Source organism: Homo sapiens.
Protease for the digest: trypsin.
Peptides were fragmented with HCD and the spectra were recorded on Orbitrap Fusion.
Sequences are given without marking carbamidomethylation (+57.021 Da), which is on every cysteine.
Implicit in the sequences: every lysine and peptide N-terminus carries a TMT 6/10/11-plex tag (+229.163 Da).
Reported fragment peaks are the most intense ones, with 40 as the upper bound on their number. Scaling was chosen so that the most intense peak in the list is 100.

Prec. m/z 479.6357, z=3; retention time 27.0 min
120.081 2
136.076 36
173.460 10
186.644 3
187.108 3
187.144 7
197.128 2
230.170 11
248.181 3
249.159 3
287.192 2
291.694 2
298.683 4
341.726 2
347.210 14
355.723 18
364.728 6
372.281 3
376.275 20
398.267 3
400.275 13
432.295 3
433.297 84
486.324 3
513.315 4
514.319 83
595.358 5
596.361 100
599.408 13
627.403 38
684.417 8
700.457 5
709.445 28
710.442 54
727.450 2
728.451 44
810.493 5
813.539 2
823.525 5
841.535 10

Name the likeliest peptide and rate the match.
GINITIYGK
How sure: very high

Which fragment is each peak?
Y immonium 136.08 | tag ion 230.17 | b_1 287.19 | y_3++ 298.68 | a_2 372.28 | y_1 376.28 | b_2 400.28 | y_2 433.30 | a_3 486.32 | b_3 514.32 | y_3 596.36 | a_4 599.41 | b_4 627.40 | a_5 700.46 | y_4 709.45 | b_5-H2O 710.44 | b_5 728.45 | y_5 810.49 | a_6 813.54 | b_6-H2O 823.53 | b_6 841.54

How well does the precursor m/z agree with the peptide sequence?
From the calculated m/z, 479.6341, an error of +3.4 ppm follows.

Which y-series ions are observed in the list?
y1, y2, y3, y4 and y5.

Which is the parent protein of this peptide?
EF-hand domain-containing protein 1 (EFHC1, Q5JVL4), residues 171 to 179.

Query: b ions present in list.
b1, b2, b3, b4, b5 and b6.